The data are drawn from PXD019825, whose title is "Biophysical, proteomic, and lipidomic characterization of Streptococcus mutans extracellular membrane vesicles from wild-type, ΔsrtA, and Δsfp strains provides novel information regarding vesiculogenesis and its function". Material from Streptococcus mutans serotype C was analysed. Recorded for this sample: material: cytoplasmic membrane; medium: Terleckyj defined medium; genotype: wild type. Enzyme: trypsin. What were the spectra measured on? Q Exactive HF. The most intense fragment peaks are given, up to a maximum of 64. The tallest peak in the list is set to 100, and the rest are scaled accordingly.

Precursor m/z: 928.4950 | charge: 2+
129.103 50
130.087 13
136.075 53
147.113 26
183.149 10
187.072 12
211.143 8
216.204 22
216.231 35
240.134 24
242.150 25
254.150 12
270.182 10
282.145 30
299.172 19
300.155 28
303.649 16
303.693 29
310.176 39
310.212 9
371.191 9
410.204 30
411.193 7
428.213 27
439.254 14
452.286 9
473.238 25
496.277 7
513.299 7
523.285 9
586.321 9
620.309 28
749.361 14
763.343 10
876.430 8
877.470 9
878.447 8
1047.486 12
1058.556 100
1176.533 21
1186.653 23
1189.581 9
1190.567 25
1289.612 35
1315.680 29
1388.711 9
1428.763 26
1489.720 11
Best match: EGIQLEKPIVEFYYK [confident, 99%]
Error: -0.7 ppm; Explained intensity: 67%; Cleavages seen: 10 of 14; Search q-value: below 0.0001; Protein: Phosphoribosylaminoimidazole-succinocarboxamide synthase (purC, Q8DWL6)
Assigned peaks: 129.103 [y1-H2O] | 130.087 [y1-NH3] | 136.075 [imm(Y)] | 147.113 [y1] | 183.149 [int(PI-CO)] | 187.072 [b2] | 211.143 [int(PI)] | 242.150 [int(IQ)] | 282.145 [b3-H2O] | 299.172 [int(GIQ)] | 300.155 [b3] | 310.176 [y2] | 310.212 [int(PIV)] | 371.191 [int(QLE)] | 410.204 [b4-H2O] | 411.193 [b4-NH3] | 428.213 [b4] | 439.254 [int(PIVE)] | 473.238 [y3] | 496.277 [b9-NH3²⁺] | 523.285 [b5-H2O] | 586.321 [int(PIVEF)] | 620.309 [y4] | 877.470 [b8-H2O] | 1058.556 [y8] | 1186.653 [y9] | 1315.680 [y10] | 1428.763 [y11]